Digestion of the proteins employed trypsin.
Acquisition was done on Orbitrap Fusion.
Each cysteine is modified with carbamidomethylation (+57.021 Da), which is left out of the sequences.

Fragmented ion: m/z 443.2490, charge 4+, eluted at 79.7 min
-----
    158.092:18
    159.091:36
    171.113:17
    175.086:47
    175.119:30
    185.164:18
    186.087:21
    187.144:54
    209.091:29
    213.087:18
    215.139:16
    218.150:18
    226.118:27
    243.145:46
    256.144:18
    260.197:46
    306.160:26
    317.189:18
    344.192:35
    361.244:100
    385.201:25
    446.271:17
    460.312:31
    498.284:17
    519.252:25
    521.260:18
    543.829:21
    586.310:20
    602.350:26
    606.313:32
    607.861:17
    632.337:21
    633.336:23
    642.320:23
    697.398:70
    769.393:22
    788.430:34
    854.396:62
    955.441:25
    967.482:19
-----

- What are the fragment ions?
  y3 361.244, b2 243.145, y2 260.197, b3 344.192, y4 460.312, b2-NH3 226.118, y9^2 543.829, y10^2 607.861

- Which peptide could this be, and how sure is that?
  NKTPDQLREDLVTLK, probability 99%